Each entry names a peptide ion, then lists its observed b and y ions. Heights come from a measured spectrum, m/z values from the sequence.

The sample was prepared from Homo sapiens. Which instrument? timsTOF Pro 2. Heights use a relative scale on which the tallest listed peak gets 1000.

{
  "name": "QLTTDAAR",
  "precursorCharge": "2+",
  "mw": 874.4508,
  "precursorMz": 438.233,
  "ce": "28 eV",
  "m_z": [634.315, 432.220, 533.268, 343.198, 317.193, 747.400],
  "h": [1000, 565, 519, 328, 282, 267],
  "ion": ["y6", "y4", "y5", "b3", "y3", "y7"]
}

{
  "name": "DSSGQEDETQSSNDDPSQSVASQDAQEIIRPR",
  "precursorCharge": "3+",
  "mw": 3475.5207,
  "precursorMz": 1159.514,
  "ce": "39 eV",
  "m_z": [692.371, 719.248, 849.450, 999.006, 1200.573, 1437.161, 491.793, 549.307, 613.336, 656.852, 848.290, 1157.057, 785.421, 604.221, 941.492],
  "h": [1000, 835, 767, 671, 630, 616, 603, 575, 548, 521, 507, 493, 370, 343, 288],
  "ion": ["y12++", "b7", "y15++", "y18++", "y22++", "y26++", "y8++", "y9++", "y10++", "y11++", "b8", "y21++", "y14++", "b6", "y17++"]
}

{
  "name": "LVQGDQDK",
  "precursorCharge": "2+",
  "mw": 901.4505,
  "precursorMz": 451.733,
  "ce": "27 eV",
  "m_z": [562.247, 690.305, 262.140, 505.225, 398.240, 390.198, 789.374, 341.218],
  "h": [1000, 838, 723, 615, 431, 392, 292, 161],
  "ion": ["y5", "y6", "y2", "y4", "b4", "y3", "y7", "b3"]
}

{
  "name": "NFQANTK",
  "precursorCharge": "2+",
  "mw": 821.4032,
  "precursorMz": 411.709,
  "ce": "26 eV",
  "m_z": [561.299, 433.241, 248.160, 362.203, 708.367, 262.119, 676.305, 390.177],
  "h": [1000, 974, 469, 469, 469, 330, 330, 96],
  "ion": ["y5", "y4", "y2", "y3", "y6", "b2", "b6", "b3"]
}

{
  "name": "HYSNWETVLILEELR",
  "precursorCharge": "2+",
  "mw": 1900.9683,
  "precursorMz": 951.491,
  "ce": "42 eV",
  "m_z": [301.130, 817.326, 288.203, 885.540, 688.284, 984.609, 659.372, 1085.656, 502.204, 772.456, 388.162, 546.288, 1514.821, 918.374, 417.246, 1017.442, 1214.699],
  "h": [1000, 917, 905, 655, 595, 560, 548, 488, 464, 440, 393, 310, 286, 143, 119, 119, 119],
  "ion": ["b2", "b6", "y2", "y7", "b5", "y8", "y5", "y9", "b4", "y6", "b3", "y4", "y12", "b7", "y3", "b8", "y10"]
}

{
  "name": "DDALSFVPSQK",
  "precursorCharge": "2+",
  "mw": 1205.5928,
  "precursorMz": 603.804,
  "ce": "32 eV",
  "m_z": [459.256, 792.425, 302.098, 558.325, 362.203, 231.061, 976.546, 502.214, 705.393, 415.182, 1060.495, 905.509],
  "h": [1000, 762, 307, 278, 206, 173, 166, 155, 148, 90, 83, 40],
  "ion": ["y4", "y7", "b3", "y5", "y3", "b2", "y9", "b5", "y6", "b4", "b10", "y8"]
}

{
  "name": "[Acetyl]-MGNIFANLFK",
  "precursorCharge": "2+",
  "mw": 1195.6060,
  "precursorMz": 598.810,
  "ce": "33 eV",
  "m_z": [739.414, 345.123, 294.181, 592.345, 231.080, 407.265, 458.207, 1023.562, 676.312, 852.498, 521.308, 966.541],
  "h": [1000, 748, 629, 511, 422, 393, 207, 200, 185, 156, 89, 81],
  "ion": ["y6", "b3", "y2", "y5", "b2", "y3", "b4", "y9", "b6", "y7", "y4", "y8"]
}

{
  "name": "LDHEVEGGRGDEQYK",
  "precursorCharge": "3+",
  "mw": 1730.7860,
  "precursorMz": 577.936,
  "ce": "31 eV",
  "m_z": [752.345, 619.294, 711.816, 569.760, 723.331, 739.326, 683.815, 505.239, 809.858, 366.177, 647.787, 495.220, 837.374, 993.475],
  "h": [1000, 948, 948, 828, 759, 655, 569, 552, 552, 431, 379, 172, 172, 172],
  "ion": ["y13++", "y11++", "b13++", "y10++", "b6", "y6", "y12++", "y9++", "y14++", "b3", "b12++", "b4", "b8", "b9"]
}

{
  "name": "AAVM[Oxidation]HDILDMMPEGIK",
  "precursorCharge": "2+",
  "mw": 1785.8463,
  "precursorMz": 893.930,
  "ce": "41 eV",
  "m_z": [754.355, 920.422, 317.218, 674.354, 543.314, 982.466, 641.271],
  "h": [1000, 818, 659, 591, 477, 295, 250],
  "ion": ["b7", "y8", "y3", "y6", "y5", "b9", "b6"]
}

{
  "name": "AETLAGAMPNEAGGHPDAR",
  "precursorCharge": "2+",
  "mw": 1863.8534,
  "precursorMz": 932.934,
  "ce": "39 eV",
  "m_z": [652.316, 486.256, 614.314, 709.338, 1023.460, 302.135, 415.219, 458.236, 1120.513],
  "h": [1000, 846, 795, 615, 539, 282, 282, 256, 256],
  "ion": ["y6", "b5", "b7", "y7", "y10", "b3", "b4", "y4", "y11"]
}

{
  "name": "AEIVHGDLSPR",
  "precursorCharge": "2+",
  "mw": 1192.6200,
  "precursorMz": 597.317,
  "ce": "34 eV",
  "m_z": [781.395, 644.336, 587.315, 314.171, 880.464, 550.298, 201.087, 272.172, 472.288, 413.239, 359.204, 722.347],
  "h": [1000, 972, 621, 537, 481, 444, 407, 324, 324, 306, 213, 93],
  "ion": ["y7", "y6", "y5", "b3", "y8", "b5", "b2", "y2", "y4", "b4", "y3", "b7"]
}

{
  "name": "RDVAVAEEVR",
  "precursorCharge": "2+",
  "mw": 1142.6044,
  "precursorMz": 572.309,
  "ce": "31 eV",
  "m_z": [612.346, 702.378, 741.389, 872.484, 403.230, 541.309, 987.511, 274.187, 870.432, 969.500, 773.415],
  "h": [1000, 979, 958, 724, 702, 511, 511, 489, 489, 489, 213],
  "ion": ["b6", "y6", "b7", "y8", "y3", "b5", "y9", "y2", "b8", "b9", "y7"]
}